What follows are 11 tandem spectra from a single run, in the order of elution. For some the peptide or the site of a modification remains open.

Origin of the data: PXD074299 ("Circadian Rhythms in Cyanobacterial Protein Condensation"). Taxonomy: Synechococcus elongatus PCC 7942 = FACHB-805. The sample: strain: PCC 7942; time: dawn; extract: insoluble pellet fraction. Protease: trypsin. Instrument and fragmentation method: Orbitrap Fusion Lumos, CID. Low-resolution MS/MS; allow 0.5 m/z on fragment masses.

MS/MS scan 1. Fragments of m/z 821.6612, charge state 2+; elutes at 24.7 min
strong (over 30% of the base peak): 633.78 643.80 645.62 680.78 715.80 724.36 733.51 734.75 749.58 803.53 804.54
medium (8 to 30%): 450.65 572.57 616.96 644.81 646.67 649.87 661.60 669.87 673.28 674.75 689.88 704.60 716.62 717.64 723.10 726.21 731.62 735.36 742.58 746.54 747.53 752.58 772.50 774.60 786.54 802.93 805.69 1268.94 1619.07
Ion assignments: no ion series assigned
Assignment: unassigned

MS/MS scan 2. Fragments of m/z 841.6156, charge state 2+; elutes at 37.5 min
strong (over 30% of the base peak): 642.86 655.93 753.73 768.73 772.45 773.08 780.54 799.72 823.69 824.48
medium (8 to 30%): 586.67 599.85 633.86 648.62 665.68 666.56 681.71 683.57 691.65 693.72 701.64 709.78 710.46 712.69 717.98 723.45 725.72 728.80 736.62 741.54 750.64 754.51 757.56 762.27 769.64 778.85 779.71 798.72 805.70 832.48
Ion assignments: no ion series assigned
Assignment: no confident match

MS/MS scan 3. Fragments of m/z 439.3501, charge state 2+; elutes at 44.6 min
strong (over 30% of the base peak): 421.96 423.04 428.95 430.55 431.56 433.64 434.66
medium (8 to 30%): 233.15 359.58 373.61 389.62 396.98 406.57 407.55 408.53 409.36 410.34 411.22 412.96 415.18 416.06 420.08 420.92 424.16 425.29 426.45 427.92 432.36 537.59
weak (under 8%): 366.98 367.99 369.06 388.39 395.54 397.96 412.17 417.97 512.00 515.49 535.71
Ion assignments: no ion series assigned
Assignment: no peptide assigned

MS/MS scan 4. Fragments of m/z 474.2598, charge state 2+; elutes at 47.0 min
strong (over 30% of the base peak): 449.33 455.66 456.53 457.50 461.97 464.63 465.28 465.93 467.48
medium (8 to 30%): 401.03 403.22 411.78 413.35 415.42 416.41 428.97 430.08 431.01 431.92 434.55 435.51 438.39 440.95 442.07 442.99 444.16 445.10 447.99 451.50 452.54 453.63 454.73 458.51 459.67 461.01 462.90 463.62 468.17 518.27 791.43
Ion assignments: no ion series assigned
Assignment: unassigned

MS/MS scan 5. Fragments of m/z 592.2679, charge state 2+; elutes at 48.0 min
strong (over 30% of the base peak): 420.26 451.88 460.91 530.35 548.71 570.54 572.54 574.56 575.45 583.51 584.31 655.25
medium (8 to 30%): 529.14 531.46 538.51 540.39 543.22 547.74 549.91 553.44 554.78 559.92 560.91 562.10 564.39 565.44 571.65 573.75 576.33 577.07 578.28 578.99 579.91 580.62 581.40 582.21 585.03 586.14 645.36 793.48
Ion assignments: no ion series assigned
Assignment: no confident match

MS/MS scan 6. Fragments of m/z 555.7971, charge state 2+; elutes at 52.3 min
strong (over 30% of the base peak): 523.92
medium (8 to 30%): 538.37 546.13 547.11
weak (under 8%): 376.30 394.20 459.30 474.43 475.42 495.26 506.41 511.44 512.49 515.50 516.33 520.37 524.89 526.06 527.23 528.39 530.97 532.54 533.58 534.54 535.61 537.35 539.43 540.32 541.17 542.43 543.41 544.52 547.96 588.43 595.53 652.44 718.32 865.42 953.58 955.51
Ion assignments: no ion series assigned
Assignment: unknown

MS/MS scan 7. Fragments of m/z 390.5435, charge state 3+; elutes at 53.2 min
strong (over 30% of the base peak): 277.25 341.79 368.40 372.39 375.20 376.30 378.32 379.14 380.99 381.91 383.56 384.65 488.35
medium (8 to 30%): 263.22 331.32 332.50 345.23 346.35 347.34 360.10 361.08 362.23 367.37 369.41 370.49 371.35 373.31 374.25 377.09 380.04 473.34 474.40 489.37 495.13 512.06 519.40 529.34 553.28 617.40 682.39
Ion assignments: no ion series assigned
Assignment: unknown

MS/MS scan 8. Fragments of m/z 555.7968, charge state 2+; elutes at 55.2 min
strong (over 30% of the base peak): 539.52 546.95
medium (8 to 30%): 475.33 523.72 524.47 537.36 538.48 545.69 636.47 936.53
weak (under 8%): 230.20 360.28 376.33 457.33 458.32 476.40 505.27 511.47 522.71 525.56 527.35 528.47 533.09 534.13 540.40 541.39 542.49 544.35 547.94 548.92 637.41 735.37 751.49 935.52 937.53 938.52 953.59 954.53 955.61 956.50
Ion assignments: y_3 376.33; y_4 475.33; b_2 537.36; b_3 636.47; b_4 735.37; b_6 936.53; y_4-18 457.33; prec-18^2 546.95; y_4 13C 476.40; b_3 13C 637.41; b_6 13C 937.53
Assignment: (+229.16)-FC(+57.02)VVNSR
Reliability: doubtful

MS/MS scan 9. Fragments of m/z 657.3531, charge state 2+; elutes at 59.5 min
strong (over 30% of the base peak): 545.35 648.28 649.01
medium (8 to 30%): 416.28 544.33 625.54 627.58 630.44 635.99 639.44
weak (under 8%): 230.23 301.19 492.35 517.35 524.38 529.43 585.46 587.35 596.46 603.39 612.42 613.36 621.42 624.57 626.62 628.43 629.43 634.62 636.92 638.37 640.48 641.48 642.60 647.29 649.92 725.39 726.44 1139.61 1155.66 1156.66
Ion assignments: b_11 1139.61; a_6 587.35; prec-18^2 648.28
Assignment: (+42.01)-MTIAVGRAPAER
Reliability: doubtful

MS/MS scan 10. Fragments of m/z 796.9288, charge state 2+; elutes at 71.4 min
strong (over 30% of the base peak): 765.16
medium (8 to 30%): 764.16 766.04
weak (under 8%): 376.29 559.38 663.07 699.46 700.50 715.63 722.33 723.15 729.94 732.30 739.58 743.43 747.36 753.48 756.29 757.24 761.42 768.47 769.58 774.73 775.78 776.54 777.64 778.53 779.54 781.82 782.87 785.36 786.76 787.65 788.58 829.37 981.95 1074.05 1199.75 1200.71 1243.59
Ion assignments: no ion series assigned
Assignment: unknown

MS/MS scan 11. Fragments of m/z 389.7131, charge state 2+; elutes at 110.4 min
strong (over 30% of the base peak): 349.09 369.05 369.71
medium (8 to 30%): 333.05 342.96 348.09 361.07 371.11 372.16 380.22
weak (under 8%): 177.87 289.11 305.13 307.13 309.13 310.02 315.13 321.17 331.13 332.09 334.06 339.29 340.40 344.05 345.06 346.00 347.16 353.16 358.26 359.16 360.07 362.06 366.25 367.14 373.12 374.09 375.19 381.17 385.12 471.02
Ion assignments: no ion series assigned
Assignment: unassigned